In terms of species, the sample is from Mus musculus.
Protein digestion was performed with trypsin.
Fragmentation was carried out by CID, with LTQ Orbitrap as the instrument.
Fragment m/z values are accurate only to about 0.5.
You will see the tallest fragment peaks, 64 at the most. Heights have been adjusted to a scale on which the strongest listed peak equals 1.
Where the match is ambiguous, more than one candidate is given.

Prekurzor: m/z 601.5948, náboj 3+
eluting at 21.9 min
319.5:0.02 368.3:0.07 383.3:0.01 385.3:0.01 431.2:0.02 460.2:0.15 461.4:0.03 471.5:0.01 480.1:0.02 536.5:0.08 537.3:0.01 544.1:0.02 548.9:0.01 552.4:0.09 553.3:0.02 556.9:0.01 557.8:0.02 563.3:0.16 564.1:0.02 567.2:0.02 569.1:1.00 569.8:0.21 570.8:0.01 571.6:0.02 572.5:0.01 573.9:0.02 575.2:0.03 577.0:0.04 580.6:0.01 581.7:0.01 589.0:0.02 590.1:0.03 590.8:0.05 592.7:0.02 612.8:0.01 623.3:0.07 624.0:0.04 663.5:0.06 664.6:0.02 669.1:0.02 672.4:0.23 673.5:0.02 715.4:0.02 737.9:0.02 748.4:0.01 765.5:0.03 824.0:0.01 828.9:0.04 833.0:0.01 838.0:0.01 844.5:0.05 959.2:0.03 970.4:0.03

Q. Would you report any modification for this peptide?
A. Yes, as follows: phosphorylation on S10 and phosphorylation on S12.

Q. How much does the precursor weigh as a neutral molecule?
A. Multiplying (m/z − 1.00728) by 3 gives a neutral mass of 1801.763 Da.

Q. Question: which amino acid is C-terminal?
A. Lysine, K.

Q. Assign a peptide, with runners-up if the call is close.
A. RSTDPGTEGS[Phospho]PS[Phospho]PVKK
Confidence: secure

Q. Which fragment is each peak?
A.
  368.3 y6^2
  431.2 y8-H3PO4^2
  460.2 b4
  461.4 b4+i
  569.1 prec-H3PO4^3
  672.4 y12^2
  828.9 b15^2
  844.5 b8
  970.4 b10-H3PO4

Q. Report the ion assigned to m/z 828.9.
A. The ion observed at m/z 828.9 is b15^2. It represents the first 15 residues (RSTDPGTEGSPSPVK), charge 2+.

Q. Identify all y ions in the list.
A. y6 and y12.

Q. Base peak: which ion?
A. m/z 569.1, ion prec-H3PO4^3, the whole peptide after loss of phosphoric acid.

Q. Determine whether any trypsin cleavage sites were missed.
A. After R1 and K15; 2 in total.